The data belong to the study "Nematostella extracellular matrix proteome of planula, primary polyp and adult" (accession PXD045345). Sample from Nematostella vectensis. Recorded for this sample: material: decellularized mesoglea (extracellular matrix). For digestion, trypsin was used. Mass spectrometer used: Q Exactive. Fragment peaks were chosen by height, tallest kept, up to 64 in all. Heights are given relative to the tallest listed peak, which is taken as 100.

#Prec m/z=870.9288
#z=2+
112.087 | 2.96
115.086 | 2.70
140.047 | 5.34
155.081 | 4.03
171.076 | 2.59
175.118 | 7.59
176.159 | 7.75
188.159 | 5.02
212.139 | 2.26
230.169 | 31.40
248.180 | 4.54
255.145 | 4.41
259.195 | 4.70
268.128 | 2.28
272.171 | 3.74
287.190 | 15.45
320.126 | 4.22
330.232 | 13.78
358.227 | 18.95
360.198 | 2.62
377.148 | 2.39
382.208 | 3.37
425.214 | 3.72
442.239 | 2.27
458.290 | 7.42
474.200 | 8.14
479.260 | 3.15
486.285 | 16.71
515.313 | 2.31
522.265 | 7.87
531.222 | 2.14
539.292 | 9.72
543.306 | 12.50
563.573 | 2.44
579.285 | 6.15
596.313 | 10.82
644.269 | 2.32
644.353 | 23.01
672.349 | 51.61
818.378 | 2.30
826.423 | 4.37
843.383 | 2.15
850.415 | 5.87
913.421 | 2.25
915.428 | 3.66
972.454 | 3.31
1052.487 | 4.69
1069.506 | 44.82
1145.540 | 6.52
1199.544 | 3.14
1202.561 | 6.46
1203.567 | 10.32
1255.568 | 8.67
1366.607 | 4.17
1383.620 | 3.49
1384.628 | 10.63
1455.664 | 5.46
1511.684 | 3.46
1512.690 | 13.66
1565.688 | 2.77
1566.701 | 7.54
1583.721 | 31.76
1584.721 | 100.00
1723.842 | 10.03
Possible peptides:
1. (+229.16)-GQAGEPGLPGDRGPM(+15.99)G, probability 50%
2. (+229.16)-GQAGEPGLPGDRGP(+15.99)MG, probability 25%
3. (+229.16)-GAQGEPGLPGDRGPM(+15.99)G, probability 15%
4. (+229.16)-GQAGEPGLP(+15.99)GDRGPMG, probability 5%
Precursor neutral mass: 1739.843 Da
Fragment assignments (top candidate):
ion	m/z
y(3) +PM(+15.99)G	320.126
y(4) +G	377.148
y(9)	915.428
y(10) +G	972.454
y(11) +P	1069.506
y(13) +GE	1255.568
b(1) +(+229.16)-G	287.190
b(3) +QA	486.285
b(4) +G	543.306
b(5) +E	672.349
b(7) +PG	826.423
y(11)-NH3	1052.487
a(1)	259.195
a(3)	458.290
a(4)	515.313
a(5)	644.353
immonium R-NH3	112.087
cleaved tag	230.169